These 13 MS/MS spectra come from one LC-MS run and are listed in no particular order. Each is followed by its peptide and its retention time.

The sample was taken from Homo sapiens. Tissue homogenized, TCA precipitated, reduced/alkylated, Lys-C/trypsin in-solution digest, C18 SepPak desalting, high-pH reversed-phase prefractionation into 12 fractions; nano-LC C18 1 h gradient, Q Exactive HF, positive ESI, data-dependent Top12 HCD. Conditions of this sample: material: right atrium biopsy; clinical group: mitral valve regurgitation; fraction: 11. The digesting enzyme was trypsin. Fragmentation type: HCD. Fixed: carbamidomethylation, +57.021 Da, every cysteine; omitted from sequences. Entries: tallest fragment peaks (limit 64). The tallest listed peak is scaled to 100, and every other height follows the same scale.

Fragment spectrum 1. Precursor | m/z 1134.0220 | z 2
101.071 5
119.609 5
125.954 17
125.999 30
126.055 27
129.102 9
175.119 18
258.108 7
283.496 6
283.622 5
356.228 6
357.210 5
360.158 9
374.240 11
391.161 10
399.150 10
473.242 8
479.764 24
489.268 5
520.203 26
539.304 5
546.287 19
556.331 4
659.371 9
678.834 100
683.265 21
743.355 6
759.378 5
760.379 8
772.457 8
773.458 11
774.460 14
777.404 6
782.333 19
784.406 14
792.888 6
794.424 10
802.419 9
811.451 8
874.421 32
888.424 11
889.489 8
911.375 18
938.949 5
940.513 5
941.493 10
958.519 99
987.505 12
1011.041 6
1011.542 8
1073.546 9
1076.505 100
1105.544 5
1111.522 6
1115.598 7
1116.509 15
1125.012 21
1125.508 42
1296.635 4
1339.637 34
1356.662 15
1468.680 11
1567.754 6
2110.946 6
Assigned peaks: 175.119 y1 +R; 556.331 y4 +PQR; 811.451 y7 +PAS; 958.519 y8 +F; 1073.546 y9 +D; 1356.662 y12 +PGE; 678.834 y12(2+); 743.355 y13(2+) +E; 792.888 y14(2+) +V; 874.421 y15(2+) +Y; 938.949 y16(2+) +E; 1076.505 y18(2+) +FQ; 391.161 b3 +DFQ; 520.203 b4 +E; 683.265 b5 +Y; 782.333 b6 +V; 911.375 b7 +E; 539.304 y4-NH3; 794.424 y7-NH3; 940.513 y8-H2O; 941.493 y8-NH3; 1339.637 y12-NH3; 1468.680 y13-NH3; 1567.754 y14-NH3; 1125.012 p-H2O(2+); 1125.508 p-NH3(2+); 258.108 int(QE); 399.150 int(PGED); 101.071 imm. Q
Sequence: DFQEYVEPGEDFPASPQRR - secure, 99%
RT: 43.7 min

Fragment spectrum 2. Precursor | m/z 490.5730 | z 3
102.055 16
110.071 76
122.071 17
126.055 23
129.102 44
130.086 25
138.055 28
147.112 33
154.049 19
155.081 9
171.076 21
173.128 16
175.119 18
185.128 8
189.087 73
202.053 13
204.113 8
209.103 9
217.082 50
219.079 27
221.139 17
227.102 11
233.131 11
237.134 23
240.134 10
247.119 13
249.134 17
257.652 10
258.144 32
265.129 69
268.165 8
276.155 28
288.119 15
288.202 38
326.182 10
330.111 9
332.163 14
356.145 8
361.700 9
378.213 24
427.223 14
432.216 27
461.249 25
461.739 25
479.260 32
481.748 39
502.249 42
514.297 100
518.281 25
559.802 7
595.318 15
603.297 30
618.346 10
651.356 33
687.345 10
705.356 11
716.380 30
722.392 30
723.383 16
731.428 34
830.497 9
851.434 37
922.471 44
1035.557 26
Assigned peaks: 175.119 y1 +R; 288.202 y2 +I; 514.297 y4 +PE; 257.652 y4(2+); 651.356 y5 +H; 326.182 y5(2+); 722.392 y6 +A; 361.700 y6(2+); 851.434 y7 +E; 922.471 y8 +A; 461.739 y8(2+); 1035.557 y9 +L; 518.281 y9(2+); 217.082 b2 +SE; 288.119 b3 +A; 189.087 a2; 332.163 int(AM(ox)L); 102.055 imm. E; 110.071 imm. H
Sequence: SEAM(ox)LAEAHPEIR - secure, 99%
RT: 22.2 min

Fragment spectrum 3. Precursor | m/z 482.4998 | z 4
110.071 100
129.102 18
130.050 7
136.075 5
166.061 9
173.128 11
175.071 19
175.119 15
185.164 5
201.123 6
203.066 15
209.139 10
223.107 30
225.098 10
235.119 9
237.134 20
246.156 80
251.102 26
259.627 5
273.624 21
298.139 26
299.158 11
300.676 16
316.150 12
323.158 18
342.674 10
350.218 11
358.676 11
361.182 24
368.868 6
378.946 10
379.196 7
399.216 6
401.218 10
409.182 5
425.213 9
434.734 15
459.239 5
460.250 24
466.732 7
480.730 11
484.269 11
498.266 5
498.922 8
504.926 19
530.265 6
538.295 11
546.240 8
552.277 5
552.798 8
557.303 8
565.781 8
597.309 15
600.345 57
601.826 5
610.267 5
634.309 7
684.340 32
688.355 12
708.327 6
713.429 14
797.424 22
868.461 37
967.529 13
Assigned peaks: 175.119 y1 +R; 246.156 y2 +A; 361.182 y3 +D; 460.250 y4 +V; 597.309 y5 +H; 299.158 y5(2+); 684.340 y6 +S; 342.674 y6(2+); 797.424 y7 +L; 399.216 y7(2+); 868.461 y8 +A; 434.734 y8(2+); 967.529 y9 +V; 484.269 y9(2+); 552.798 y10(2+) +H; 368.868 y10(3+); 401.218 y11(3+) +P; 688.355 y13(2+) +SS; 459.239 y13(3+); 504.926 y14(3+) +H; 203.066 b2 +DS; 316.150 b3 +L; 552.277 b5 +VH; 480.730 b9(2+); 530.265 b10(2+) +V; 565.781 b11(2+) +A; 298.139 b3-H2O; 708.327 b7-H2O; 175.071 a2; 173.128 int(SL-CO); 201.123 int(SL); 209.139 int(VH-CO); 225.098 int(HS); 235.119 int(PH); 237.134 int(VH); 350.218 int(LVH); 409.182 int(HSSP); 110.071 imm. H
Sequence: DSLVHSSPHVALSHVDAR - secure, 99%
RT: 25.3 min

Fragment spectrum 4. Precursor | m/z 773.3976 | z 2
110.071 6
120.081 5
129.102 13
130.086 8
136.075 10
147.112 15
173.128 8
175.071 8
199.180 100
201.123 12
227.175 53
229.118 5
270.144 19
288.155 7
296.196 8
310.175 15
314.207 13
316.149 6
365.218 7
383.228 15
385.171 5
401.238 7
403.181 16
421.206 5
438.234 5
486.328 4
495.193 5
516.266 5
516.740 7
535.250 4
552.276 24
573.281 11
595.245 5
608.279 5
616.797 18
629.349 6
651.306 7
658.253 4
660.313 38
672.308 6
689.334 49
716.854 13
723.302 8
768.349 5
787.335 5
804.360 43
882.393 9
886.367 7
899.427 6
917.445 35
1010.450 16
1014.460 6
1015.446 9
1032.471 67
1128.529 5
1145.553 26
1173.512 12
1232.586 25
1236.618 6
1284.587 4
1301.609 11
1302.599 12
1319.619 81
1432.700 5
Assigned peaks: 147.112 y1 +K; 310.175 y2 +Y; 438.234 y3 +Q; 552.276 y4 +N; 689.334 y5 +H; 804.360 y6 +D; 917.445 y7 +I; 1032.471 y8 +D; 516.740 y8(2+); 1145.553 y9 +L; 573.281 y9(2+); 1232.586 y10 +S; 616.797 y10(2+); 1319.619 y11 +S; 660.313 y11(2+); 1432.700 y12 +L; 716.854 y12(2+); 227.175 b2 +LL; 314.207 b3 +S; 401.238 b4 +S; 629.349 b6 +LD; 1236.618 b11; 129.102 y1-H2O; 130.086 y1-NH3; 421.206 y3-NH3; 535.250 y4-NH3; 672.308 y5-NH3; 787.335 y6-NH3; 899.427 y7-H2O; 1014.460 y8-H2O; 1015.446 y8-NH3; 1128.529 y9-NH3; 608.279 y10-NH3(2+); 1301.609 y11-H2O; 1302.599 y11-NH3; 651.306 y11-H2O(2+); 296.196 b3-H2O; 383.228 b4-H2O; 199.180 a2; 173.128 int(LS-CO); 175.071 int(SS); 201.123 int(LS); 229.118 int(LD); 270.144 int(LSS-H2O); 288.155 int(LSS); 316.149 int(SLD); 403.181 int(SSLD); 495.193 int(DHNQ); 110.071 imm. H; 136.075 imm. Y
Sequence: LLSSLDIDHNQYK - secure, 99%
RT: 32.5 min

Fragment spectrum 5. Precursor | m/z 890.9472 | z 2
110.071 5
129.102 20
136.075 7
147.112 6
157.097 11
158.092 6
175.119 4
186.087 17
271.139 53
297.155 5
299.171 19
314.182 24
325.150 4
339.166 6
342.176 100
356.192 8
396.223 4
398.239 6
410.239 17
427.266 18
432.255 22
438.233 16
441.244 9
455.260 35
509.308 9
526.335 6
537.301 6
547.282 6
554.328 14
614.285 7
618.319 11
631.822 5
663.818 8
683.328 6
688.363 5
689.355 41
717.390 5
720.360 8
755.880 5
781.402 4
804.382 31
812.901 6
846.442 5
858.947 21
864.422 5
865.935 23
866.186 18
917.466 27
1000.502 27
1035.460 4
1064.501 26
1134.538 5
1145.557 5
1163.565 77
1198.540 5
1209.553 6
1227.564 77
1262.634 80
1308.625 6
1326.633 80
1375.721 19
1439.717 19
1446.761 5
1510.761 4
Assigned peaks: 147.112 y1 +K; 432.255 y3 +RE; 547.282 y4 +D; 618.319 y5 +A; 689.355 y6 +A; 804.382 y7 +D; 917.466 y8 +I; 1064.501 y9 +M(ox); 1227.564 y10 +Y; 614.285 y10(2+); 1326.633 y11 +V; 663.818 y11(2+); 1439.717 y12 +I; 720.360 y12(2+); 1510.761 y13 +A; 755.880 y13(2+); 812.901 y14(2+) +N; 157.097 b2 +GV; 271.139 b3 +N; 342.176 b4 +A; 455.260 b5 +I; 554.328 b6 +V; 717.390 b7 +Y; 864.422 b8 +M(ox); 1163.565 b11 +IDA; 1000.502 y9-CH4SO; 1209.553 y10-H2O; 1262.634 y11-CH4SO; 1308.625 y11-H2O; 631.822 y11-CH4SO(2+); 1375.721 y12-CH4SO; 688.363 y12-CH4SO(2+); 1446.761 y13-CH4SO; 325.150 b4-NH3; 438.233 b5-NH3; 537.301 b6-NH3; 1145.557 b11-H2O; 129.102 a2; 314.182 a4; 427.266 a5; 526.335 a6; 858.947 p-CH4SO(2+); 158.092 int(NA-CO); 186.087 int(NA); 299.171 int(NAI); 398.239 int(VNAI); 136.075 imm. Y
Sequence: GVNAIVYM(ox)IDAADREK - secure, 99%
RT: 42.1 min

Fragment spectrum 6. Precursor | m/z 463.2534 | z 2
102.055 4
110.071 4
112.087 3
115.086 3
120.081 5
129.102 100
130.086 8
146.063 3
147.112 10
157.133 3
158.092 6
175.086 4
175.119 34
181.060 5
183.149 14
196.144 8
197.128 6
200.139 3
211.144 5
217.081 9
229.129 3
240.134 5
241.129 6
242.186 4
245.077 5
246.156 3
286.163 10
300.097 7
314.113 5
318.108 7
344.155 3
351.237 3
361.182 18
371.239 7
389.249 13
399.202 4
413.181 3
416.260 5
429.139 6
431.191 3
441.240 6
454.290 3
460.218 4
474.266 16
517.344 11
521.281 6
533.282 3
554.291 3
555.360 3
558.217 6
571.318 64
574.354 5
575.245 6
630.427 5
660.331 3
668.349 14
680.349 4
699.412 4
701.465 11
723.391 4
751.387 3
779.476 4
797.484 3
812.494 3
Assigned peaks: 175.119 y1 +R; 246.156 y2 +A; 521.281 y5 +GAF; 668.349 y6 +F; 533.282 b5; 680.349 b6 +F; 751.387 b7 +A; 158.092 y1-NH3; 229.129 y2-NH3; 241.129 b2-NH3; 723.391 a7; 112.087 imm. R-NH3; 120.081 imm. F
Sequence: TRFGAFAR - secure, 99%
RT: 18.1 min

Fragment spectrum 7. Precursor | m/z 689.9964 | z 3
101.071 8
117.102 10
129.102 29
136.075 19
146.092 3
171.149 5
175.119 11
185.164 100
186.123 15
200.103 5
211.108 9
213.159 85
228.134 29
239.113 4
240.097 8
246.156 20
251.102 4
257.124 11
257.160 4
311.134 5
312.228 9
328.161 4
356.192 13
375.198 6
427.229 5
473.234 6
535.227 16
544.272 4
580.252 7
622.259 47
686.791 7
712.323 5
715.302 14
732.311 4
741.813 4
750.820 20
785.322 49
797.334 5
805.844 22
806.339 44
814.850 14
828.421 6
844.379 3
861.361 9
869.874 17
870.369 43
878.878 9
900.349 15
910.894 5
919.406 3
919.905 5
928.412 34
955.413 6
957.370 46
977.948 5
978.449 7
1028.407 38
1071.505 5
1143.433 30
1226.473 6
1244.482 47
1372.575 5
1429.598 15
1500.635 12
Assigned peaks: 175.119 y1 +R; 246.156 y2 +A; 375.198 y3 +E; 535.227 y4 +C; 622.259 y5 +S; 785.322 y6 +Y; 900.349 y7 +D; 957.370 y8 +G; 1028.407 y9 +A; 1143.433 y10 +D; 1244.482 y11 +T; 1372.575 y12 +K; 686.791 y12(2+); 1429.598 y13 +G; 715.302 y13(2+); 1500.635 y14 +A; 750.820 y14(2+); 814.850 y15(2+) +Q; 878.878 y16(2+) +Q; 928.412 y17(2+) +V; 977.948 y18(2+) +V; 213.159 b2 +LV; 312.228 b3 +V; 1226.473 y11-H2O; 741.813 y14-H2O(2+); 805.844 y15-H2O(2+); 806.339 y15-NH3(2+); 869.874 y16-H2O(2+); 870.369 y16-NH3(2+); 919.406 y17-H2O(2+); 919.905 y17-NH3(2+); 185.164 a2; 186.123 int(GK); 200.103 int(QA); 228.134 int(VQ); 251.102 int(YS); 257.124 int(QQ); 257.160 int(AGK); 328.161 int(QQA); 356.192 int(VQQ); 427.229 int(VQQA); 101.071 imm. Q; 136.075 imm. Y; 978.449 y18(2+) iso1
Sequence: LVVQQAGKTDAGDYSCEAR - secure, 99%
RT: 22.5 min

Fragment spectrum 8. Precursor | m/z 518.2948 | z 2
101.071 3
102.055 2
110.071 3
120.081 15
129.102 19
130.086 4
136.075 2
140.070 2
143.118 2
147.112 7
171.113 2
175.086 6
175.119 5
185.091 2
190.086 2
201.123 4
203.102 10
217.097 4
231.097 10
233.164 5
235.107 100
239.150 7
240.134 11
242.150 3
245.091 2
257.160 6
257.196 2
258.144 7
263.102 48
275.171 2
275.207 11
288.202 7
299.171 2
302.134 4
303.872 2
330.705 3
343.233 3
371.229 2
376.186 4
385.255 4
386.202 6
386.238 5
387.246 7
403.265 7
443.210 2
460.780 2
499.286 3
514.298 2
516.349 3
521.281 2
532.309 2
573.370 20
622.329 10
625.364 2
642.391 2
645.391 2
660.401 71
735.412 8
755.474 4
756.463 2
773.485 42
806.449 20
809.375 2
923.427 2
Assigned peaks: 147.112 y1 +K; 275.207 y2 +K; 403.265 y3 +Q; 516.349 y4 +I; 573.370 y5 +G; 660.401 y6 +S; 330.705 y6(2+); 773.485 y7 +L; 387.246 y7(2+); 460.780 y8(2+) +F; 263.102 b2 +DF; 376.186 b3 +L; 129.102 y1-H2O; 130.086 y1-NH3; 257.196 y2-H2O; 385.255 y3-H2O; 386.238 y3-NH3; 642.391 y6-H2O; 755.474 y7-H2O; 756.463 y7-NH3; 245.091 b2-H2O; 235.107 a2; 143.118 int(GI-CO); 171.113 int(GI); 201.123 int(LS); 240.134 int(LSG-H2O); 242.150 int(IQ); 257.160 int(QK); 258.144 int(LSG); 299.171 int(GIQ); 371.229 int(LSGI); 386.202 int(SGIQ); 101.071 imm. Q; 120.081 imm. F
Sequence: DFLSGIQKK - secure, 99%
Looks chimeric with: TEALTQAFR [z=2] - 175.119 y1; 231.097 b2; 302.134 b3; 521.281 y4; 622.329 y5; 735.412 y6; 806.449 y7
RT: 29.0 min

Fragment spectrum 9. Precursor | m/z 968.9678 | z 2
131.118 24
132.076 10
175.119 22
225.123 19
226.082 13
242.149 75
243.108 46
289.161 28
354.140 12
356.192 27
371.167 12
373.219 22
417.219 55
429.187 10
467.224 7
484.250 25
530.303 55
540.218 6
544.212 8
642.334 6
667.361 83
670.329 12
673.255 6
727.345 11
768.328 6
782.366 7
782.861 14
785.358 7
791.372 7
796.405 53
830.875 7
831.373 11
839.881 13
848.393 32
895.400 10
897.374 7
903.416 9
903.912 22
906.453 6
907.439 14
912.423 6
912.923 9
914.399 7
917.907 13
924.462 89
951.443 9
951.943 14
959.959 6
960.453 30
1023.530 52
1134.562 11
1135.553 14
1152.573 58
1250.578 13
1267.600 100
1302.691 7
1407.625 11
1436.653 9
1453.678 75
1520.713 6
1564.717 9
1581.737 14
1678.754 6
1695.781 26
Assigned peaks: 175.119 y1 +R; 289.161 y2 +N; 417.219 y3 +Q; 530.303 y4 +L; 667.361 y5 +H; 796.405 y6 +E; 924.462 y7 +Q; 1023.530 y8 +V; 1152.573 y9 +E; 1267.600 y10 +D; 1453.678 y11 +W; 727.345 y11(2+); 1581.737 y12 +Q; 791.372 y12(2+); 1695.781 y13 +N; 848.393 y13(2+); 912.423 y14(2+) +Q; 242.149 b2 +IQ; 356.192 b3 +N; 484.250 b4 +Q; 670.329 b5 +W; 785.358 b6 +D; 914.399 b7 +E; 1407.625 b11; 1520.713 b12 +L; 906.453 y7-H2O; 907.439 y7-NH3; 1134.562 y9-H2O; 1135.553 y9-NH3; 1250.578 y10-NH3; 1436.653 y11-NH3; 1564.717 y12-NH3; 782.366 y12-H2O(2+); 782.861 y12-NH3(2+); 1678.754 y13-NH3; 839.881 y13-NH3(2+); 903.416 y14-H2O(2+); 903.912 y14-NH3(2+); 225.123 b2-NH3; 467.224 b4-NH3; 768.328 b6-NH3; 897.374 b7-NH3; 642.334 a5; 959.959 p-H2O(2+); 960.453 p-NH3(2+); 243.108 int(QN); 371.167 int(QNQ); 429.187 int(NQW); 544.212 int(NQWD); 912.923 y14(2+) iso1
Sequence: IQNQWDEVQEHLQNR - secure, 99%
RT: 37.4 min

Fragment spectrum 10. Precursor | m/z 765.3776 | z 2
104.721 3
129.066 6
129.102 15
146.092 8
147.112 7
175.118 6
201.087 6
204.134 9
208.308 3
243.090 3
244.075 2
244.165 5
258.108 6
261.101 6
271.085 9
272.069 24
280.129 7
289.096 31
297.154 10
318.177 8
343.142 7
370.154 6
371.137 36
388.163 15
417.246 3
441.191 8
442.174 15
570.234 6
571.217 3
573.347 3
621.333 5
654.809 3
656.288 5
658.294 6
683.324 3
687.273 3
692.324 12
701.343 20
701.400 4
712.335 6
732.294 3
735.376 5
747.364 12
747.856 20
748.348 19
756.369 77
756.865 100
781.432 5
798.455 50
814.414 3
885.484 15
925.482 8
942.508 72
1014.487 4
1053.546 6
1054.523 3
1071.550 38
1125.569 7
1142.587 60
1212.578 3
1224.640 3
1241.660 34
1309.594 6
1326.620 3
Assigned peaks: 147.112 y1 +K; 204.134 y2 +G; 318.177 y3 +N; 417.246 y4 +V; 573.347 y5 +R; 701.400 y6 +Q; 798.455 y7 +P; 885.484 y8 +S; 942.508 y9 +G; 1071.550 y10 +E; 1142.587 y11 +A; 1241.660 y12 +V; 621.333 y12(2+); 701.343 y13(2+) +C; 289.096 b2 +QC; 388.163 b3 +V; 732.294 b7; 1212.578 b11; 1326.620 b12 +N; 692.324 b13(2+) +G; 129.102 y1-H2O; 781.432 y7-NH3; 925.482 y9-NH3; 1053.546 y10-H2O; 1054.523 y10-NH3; 1125.569 y11-NH3; 1224.640 y12-NH3; 271.085 b2-H2O; 272.069 b2-NH3; 370.154 b3-H2O; 371.137 b3-NH3; 441.191 b4-H2O; 442.174 b4-NH3; 570.234 b5-H2O; 571.217 b5-NH3; 1309.594 b12-NH3; 654.809 b12-H2O(2+); 683.324 b13-H2O(2+); 261.101 a2; 756.369 p-H2O(2+); 756.865 p-NH3(2+); 201.087 int(AE); 258.108 int(AEG)
Sequence: QCVAEGSPQRVNGK - secure, 99%
RT: 9.4 min

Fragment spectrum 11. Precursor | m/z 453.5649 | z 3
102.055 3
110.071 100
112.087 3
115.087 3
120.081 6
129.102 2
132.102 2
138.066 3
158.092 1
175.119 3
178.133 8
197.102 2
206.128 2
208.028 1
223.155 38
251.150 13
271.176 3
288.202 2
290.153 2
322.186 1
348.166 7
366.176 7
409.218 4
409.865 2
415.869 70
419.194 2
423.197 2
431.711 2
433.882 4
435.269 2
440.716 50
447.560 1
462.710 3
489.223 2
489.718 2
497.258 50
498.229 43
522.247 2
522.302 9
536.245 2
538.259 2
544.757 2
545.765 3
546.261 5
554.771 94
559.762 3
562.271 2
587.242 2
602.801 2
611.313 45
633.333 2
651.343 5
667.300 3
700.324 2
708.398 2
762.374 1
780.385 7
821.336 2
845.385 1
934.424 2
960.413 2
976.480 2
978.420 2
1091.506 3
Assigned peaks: 132.102 y1 +I; 288.202 y2 +R; 435.269 y3 +F; 522.302 y4 +S; 651.343 y5 +E; 780.385 y6 +E; 497.258 y8(2+) +GR; 554.771 y9(2+) +D; 611.313 y10(2+) +I; 251.150 b2 +HI; 366.176 b3 +D; 423.197 b4 +G; 290.153 b5(2+) +R; 419.194 b7(2+) +EE; 462.710 b8(2+) +S; 536.245 b9(2+) +F; 271.176 y2-NH3; 633.333 y5-H2O; 762.374 y6-H2O; 976.480 y8-NH3; 1091.506 y9-NH3; 545.765 y9-H2O(2+); 546.261 y9-NH3(2+); 602.801 y10-NH3(2+); 348.166 b3-H2O; 562.271 b5-NH3; 223.155 a2; 447.560 p-H2O(3+); 102.055 imm. E; 110.071 imm. H; 112.087 imm. R-NH3; 120.081 imm. F
Sequence: HIDGREESFRI - secure, 99%
RT: 23.3 min

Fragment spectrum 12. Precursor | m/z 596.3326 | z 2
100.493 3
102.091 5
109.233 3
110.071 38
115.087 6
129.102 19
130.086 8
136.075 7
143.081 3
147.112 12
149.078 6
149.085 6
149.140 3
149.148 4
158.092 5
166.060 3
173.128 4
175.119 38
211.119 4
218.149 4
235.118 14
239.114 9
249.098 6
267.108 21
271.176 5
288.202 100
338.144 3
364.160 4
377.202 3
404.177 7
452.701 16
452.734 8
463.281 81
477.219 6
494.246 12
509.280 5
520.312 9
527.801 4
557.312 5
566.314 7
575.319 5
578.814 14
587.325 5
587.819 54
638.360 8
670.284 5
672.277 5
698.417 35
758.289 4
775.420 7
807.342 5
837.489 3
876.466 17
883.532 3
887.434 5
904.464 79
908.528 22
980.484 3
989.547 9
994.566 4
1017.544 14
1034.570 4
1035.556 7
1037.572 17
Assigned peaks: 175.119 y1 +R; 288.202 y2 +L; 698.417 y6; 463.281 y8(2+) +AR; 527.801 y9(2+) +E; 267.108 b2 +HE; 338.144 b3 +A; 494.246 b4 +R; 775.420 b7 +PLA; 904.464 b8 +E; 452.734 b8(2+); 1017.544 b9 +L; 509.280 b9(2+); 158.092 y1-NH3; 271.176 y2-NH3; 837.489 y7-NH3; 908.528 y8-NH3; 1037.572 y9-NH3; 249.098 b2-H2O; 477.219 b4-NH3; 887.434 b8-NH3; 239.114 a2; 876.466 a8; 989.547 a9; 587.325 p-H2O(2+); 587.819 p-NH3(2+); 110.071 imm. H
Sequence: HEARPLAELR - secure, 99%
RT: 13.3 min

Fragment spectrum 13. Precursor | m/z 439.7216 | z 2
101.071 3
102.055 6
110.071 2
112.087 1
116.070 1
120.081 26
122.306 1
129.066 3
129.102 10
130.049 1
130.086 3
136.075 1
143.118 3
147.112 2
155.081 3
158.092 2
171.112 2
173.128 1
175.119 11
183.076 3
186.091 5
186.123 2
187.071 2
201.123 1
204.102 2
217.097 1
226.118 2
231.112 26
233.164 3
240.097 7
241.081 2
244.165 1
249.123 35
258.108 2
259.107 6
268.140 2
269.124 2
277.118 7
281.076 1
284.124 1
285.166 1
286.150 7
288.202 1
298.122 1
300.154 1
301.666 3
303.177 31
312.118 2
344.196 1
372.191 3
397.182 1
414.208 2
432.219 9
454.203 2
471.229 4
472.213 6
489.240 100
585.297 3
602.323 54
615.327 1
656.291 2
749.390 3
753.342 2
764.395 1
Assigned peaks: 175.119 y1 +R; 303.177 y2 +Q; 432.219 y3 +E; 489.240 y4 +G; 602.323 y5 +L; 301.666 y5(2+); 749.390 y6 +F; 277.118 b2 +EF; 158.092 y1-NH3; 285.166 y2-H2O; 286.150 y2-NH3; 414.208 y3-H2O; 471.229 y4-H2O; 472.213 y4-NH3; 585.297 y5-NH3; 259.107 b2-H2O; 372.191 b3-H2O; 102.055 a1; 249.123 a2; 143.118 int(LG-CO); 171.112 int(LG); 187.071 int(GE); 240.097 int(EQ-H2O); 258.108 int(EQ); 300.154 int(LGE); 101.071 imm. Q; 112.087 imm. R-NH3; 120.081 imm. F
Sequence: EFLGEQR - secure, 99%
RT: 18.4 min